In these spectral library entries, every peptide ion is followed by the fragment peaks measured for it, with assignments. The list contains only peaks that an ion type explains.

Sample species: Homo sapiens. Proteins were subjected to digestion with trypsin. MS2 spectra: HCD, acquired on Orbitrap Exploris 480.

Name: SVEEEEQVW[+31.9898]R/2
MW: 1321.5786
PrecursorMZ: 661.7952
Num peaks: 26
158.09 34 y1-NH3
159.11 999 a2
169.10 53 b2-H2O
175.12 335 y1
187.11 368 b2
231.10 63 int(EE-CO)
240.10 48 int(EQ-H2O)
241.08 157 int(EE-H2O)
258.11 37 int(EQ)
259.09 126 int(EE)
298.14 32 b3-H2O
316.15 78 b3
376.16 105 y2-NH3
393.19 143 y2
492.25 138 y3
603.29 50 y4-NH3
620.31 188 y4
731.35 44 y5-H2O
749.36 227 y5
860.39 39 y6-H2O
861.38 32 y6-NH3
878.40 264 y6
989.43 48 y7-H2O
1007.44 252 y7
1118.47 90 y8-H2O
1136.48 387 y8
Confidence: 90%

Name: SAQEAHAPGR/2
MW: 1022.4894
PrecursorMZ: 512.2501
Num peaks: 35
110.07 827 H immonium
112.09 80 R-NH3 immonium
131.08 655 a2
155.08 80 int(PG)
158.09 97 y1-NH3
159.08 448 b2
175.12 542 y1
200.10 89 int(AQ)
209.10 170 int(AH)
232.14 96 y2
258.11 226 int(QE)
269.15 202 y5++
287.13 225 b3
304.67 153 y6++
329.19 918 y3
360.18 81 y7-H2O++
369.19 89 y7++
400.23 935 y4
409.18 86 int(EAHA)
416.18 164 b4
424.21 353 y8-H2O++
424.70 515 y8-NH3++
433.22 139 y8++
468.73 187 y9++
503.25 107 prec-H2O++
503.74 121 prec-NH3++
537.29 999 y5
596.28 121 a6
608.33 869 y6
624.27 190 b6
695.31 104 b7
719.36 112 y7-H2O
737.37 798 y7
848.40 167 y8-NH3
865.43 315 y8
Confidence: 99%

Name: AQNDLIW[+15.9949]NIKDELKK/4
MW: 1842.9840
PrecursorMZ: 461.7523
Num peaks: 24
129.10 999 y1-H2O
130.09 270 y1-NH3
147.11 458 y1
159.09 87 W immonium
183.08 196 b2-NH3
200.10 346 b2
275.21 109 y2
343.16 126 int(NDL)
388.29 84 y3
429.17 320 b4
494.29 141 y8++
514.26 135 a5
517.34 101 y4
525.23 81 b5-NH3
542.25 146 b5
586.33 617 y9-H2O++
595.33 144 y9++
614.35 95 y5-H2O
632.36 176 y5
651.87 176 y10++
655.32 84 b11-H2O++
760.45 206 y6
873.54 90 y7
987.58 119 y8
Confidence: 90%